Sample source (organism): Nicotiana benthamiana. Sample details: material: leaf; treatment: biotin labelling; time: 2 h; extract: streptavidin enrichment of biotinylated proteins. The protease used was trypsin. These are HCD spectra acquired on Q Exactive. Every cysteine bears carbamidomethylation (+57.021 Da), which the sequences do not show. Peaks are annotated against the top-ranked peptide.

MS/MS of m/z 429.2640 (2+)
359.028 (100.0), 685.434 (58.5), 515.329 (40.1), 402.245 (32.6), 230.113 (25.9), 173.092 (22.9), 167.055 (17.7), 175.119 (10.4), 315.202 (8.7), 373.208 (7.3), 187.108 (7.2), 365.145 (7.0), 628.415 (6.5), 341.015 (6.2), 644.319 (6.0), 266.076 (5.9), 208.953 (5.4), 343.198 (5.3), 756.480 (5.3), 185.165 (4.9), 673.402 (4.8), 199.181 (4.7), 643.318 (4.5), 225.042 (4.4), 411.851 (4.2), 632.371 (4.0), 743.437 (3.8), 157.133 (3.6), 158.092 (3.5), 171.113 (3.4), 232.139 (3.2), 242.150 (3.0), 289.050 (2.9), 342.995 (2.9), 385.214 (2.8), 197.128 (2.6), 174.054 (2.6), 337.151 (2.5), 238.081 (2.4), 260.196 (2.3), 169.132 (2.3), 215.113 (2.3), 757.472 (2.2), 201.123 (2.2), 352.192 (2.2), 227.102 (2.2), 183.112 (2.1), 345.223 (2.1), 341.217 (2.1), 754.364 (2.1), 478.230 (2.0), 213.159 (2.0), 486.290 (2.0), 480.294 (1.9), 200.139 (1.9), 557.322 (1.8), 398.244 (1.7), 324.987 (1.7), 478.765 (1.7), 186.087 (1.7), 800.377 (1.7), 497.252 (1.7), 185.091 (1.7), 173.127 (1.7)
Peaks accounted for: [(175.119, "y1"), (232.139, "y2"), (345.223, "y3"), (402.245, "y4"), (515.329, "y5"), (628.415, "y6"), (685.434, "y7"), (173.092, "b2"), (230.113, "b3"), (343.198, "b4"), (158.092, "y1-NH3"), (215.113, "y2-NH3"), (315.202, "a4"), (171.113, "int(GL)"), (242.150, "int(AGL)"), (341.217, "int(GLIG)")]
Putative IDs:
#1 TAGLIGLGR [very high, 99%]
Modified residues: none
Chemical formula: C37H68N12O11
Precursor error: +0.5 ppm
Share of listed intensity explained: 46%
Backbone bonds with an ion: 7 of 8
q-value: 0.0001
Observed mass: 856.513 Da
Residues the ladder does not order: T1-A2